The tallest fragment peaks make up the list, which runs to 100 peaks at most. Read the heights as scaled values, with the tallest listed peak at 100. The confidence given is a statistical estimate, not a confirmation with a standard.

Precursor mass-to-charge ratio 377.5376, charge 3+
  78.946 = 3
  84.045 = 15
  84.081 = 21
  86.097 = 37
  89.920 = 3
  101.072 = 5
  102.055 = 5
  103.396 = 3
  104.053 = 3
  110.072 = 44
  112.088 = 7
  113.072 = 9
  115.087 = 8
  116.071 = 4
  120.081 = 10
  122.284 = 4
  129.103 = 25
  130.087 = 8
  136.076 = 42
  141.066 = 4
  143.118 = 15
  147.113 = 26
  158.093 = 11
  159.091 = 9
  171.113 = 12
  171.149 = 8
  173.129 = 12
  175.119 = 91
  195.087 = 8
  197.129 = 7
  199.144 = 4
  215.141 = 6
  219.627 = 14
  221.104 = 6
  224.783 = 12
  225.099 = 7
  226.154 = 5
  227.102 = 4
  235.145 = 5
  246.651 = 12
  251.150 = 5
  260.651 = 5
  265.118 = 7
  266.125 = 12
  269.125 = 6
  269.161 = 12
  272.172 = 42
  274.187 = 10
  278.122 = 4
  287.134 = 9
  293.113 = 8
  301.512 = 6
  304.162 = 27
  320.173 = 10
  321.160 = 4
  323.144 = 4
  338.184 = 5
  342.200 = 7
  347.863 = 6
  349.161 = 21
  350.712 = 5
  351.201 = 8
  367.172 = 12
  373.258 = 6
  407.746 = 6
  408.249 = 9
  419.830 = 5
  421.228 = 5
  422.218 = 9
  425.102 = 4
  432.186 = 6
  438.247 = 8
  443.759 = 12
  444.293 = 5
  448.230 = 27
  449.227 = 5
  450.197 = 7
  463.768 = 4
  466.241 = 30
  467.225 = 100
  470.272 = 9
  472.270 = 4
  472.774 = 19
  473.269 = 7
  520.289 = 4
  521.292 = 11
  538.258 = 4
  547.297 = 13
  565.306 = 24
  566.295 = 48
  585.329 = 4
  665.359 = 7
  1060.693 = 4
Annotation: 175.119 is y1 +R | 304.162 is y2 +E | 467.225 is y3 +Y | 566.295 is y4 +V | 665.359 is y5 +V | 266.125 is b3 +AGH | 367.172 is b4 +T | 466.241 is b5 +V | 565.306 is b6 +V | 158.093 is y1-NH3 | 287.134 is y2-NH3 | 450.197 is y3-NH3 | 349.161 is b4-H2O | 448.230 is b5-H2O | 547.297 is b6-H2O | 101.072 is a2 | 438.247 is a5 | 171.149 is int. VV-CO | 195.087 is int. GH | 199.144 is int. VV | 265.118 is int. YE-CO | 293.113 is int. YE | 320.173 is int. HTV-H2O | 338.184 is int. HTV | 84.045 is immonium E-H2O | 102.055 is immonium E | 110.072 is immonium H | 112.088 is immonium R-NH3 | 136.076 is immonium Y
Candidates, best first:
- AGHTVVVYER (0.99)
Formula: C50H79N15O15
Calculated monoisotopic mass: 1129.5880 Da
Explained intensity: 52%
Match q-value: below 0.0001
Protein match: Glutamate synthase subunit beta (OGH68_08785, A0ABY6I3K6)
Protein's organism: Streptomyces peucetius
Precursor neutral mass: 1129.591 Da

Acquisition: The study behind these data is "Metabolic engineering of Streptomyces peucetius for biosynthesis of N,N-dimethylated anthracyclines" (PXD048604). The biological material was derived from Streptomyces peucetius subsp. caesius. Proteins were digested with trypsin. Setup: Q Exactive HF, HCD.